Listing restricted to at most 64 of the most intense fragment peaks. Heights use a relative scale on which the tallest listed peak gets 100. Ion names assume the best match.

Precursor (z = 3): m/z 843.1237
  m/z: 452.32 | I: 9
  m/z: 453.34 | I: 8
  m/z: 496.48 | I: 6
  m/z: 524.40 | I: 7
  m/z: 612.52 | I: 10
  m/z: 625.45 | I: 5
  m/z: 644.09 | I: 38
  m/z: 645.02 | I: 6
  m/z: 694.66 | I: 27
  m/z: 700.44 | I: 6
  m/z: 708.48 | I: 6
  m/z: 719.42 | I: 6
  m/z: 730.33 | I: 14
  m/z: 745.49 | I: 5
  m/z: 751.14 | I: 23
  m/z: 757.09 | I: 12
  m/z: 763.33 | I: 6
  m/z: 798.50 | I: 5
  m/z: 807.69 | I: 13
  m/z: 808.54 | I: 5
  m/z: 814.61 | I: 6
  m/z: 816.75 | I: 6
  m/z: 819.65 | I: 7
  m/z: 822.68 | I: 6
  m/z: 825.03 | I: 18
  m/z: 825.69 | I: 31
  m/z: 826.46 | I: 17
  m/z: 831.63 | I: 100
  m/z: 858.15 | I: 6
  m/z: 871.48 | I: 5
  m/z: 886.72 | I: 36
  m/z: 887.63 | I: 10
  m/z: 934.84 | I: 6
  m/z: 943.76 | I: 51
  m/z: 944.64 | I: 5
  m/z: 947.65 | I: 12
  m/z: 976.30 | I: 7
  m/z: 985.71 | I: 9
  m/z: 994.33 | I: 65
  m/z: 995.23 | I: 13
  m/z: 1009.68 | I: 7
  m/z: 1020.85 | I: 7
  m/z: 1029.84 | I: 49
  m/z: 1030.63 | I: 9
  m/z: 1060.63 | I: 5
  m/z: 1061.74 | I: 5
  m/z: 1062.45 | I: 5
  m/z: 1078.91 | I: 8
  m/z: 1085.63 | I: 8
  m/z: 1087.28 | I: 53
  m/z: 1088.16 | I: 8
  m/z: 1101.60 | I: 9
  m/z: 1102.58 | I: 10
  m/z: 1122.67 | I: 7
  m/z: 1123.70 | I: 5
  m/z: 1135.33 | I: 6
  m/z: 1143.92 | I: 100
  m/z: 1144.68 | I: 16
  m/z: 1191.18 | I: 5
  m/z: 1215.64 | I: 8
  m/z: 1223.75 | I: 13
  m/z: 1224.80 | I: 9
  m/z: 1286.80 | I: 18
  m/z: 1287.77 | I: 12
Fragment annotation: y9+ (1060.63); y11+ (1286.80); y11++ (644.09); y12++ (694.66); y13++ (751.14); y14++ (807.69); y15++ (858.15); y16++ (886.72); y17++ (943.76); y18++ (994.33); y19++ (1029.84); y20++ (1087.28); y21++ (1143.92); b4-H2O+ (452.32); b11-H2O+ (1122.67); b12-H2O+ (1223.75); b12-H2O++ (612.52); b16-H2O++ (825.69); y8+ or b18-H2O++ (947.65); b11-H2O+ M+1 (1123.70); b12-H2O+ M+1 (1224.80); y11+ M+1 (1287.77)
Interpretation: QILDATNGTLLTPEISEDTIVKR
Posterior probability: 0.99
PTMs: none
Formula: C109H187N29O39
Theoretical neutral mass: 2526.3541 Da
Error: -1.9 ppm
Backbone bonds with an ion: 12 of 22
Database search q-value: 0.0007
Protein's organism: Butyrivibrio fibrisolvens
Order not fixed by the main ion series: Q1-I2, P13-E14, I15-R23

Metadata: Conditions of this sample: medium: YCFA medium. The digesting enzyme was trypsin. The data were collected using CID fragmentation. Fragments were measured at unit resolution, so match them within 0.5 m/z.